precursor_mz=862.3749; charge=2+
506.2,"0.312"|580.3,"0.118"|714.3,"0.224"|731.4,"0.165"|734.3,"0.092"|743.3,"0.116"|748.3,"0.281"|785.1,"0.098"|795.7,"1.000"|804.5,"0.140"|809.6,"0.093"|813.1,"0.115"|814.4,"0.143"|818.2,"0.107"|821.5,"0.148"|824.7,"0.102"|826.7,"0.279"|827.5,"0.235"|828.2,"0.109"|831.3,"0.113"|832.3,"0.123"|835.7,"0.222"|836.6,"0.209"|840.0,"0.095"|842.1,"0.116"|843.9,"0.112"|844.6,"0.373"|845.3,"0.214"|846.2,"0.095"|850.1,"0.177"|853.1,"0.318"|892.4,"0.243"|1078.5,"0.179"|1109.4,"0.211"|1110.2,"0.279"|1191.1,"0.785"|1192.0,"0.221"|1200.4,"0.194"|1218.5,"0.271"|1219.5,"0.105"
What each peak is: 506.2 y4 | 734.3 y6 +EV | 892.4 y8 +GT | 1078.5 y9 +W | 832.3 b8 | 1218.5 b12 | 814.4 b8-H2O | 1200.4 b12-H2O | 853.1 prec-H2O++ | 1219.5 b12 M+1
Rank 1: GTDDDAAWGTEVPDFK, 90%
Monoisotopic mass: 1722.7373 Da
Backbone bonds with an ion: 4 of 15
Neutral mass: 1722.735 Da
Order not shown by the fragments: G1-A7, G9-T10, E11-V12, P13-K16

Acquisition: Only two runs are present: one labelled as a control and one labelled 'PDSSalt', probably a salt treatment or a different sample type. Digestion enzyme: trypsin. Fragmentation used: CID. Fragment tolerance: 0.5 m/z.